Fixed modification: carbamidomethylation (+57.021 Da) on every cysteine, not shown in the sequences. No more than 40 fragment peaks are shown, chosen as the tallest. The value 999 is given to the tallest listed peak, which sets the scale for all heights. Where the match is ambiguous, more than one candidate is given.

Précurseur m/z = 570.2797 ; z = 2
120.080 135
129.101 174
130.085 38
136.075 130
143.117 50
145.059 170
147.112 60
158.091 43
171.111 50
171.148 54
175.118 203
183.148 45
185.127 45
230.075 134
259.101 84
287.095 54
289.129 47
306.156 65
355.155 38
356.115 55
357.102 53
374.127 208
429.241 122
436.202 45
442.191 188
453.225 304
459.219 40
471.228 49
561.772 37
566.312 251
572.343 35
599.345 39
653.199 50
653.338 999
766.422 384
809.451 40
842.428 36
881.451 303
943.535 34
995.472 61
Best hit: SGNDLSIFMR
Confidence: 0.99
Calculated mass: 1138.5441 Da | Precursor error: +0.7 ppm | Cleavages seen: 8 of 9 | Observed mass: 1138.545 Da | Residues whose order the peaks leave open: S1-G2
Assigned peaks:
  175.118 y1
  306.156 y2
  453.225 y3
  566.312 y4
  653.338 y5
  766.422 y6
  881.451 y7
  995.472 y8
  145.059 b2
  259.101 b3
  374.127 b4
  158.091 y1-NH3
  289.129 y2-NH3
  436.202 y3-NH3
  356.115 b4-H2O
  357.102 b4-NH3
  561.772 precursor-NH3²⁺
  230.075 int ND
  287.095 int GND
  120.080 immonium F

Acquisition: The peptides result from digestion with trypsin. Instrument used: Orbitrap Exploris 480. Fragmentation used: HCD.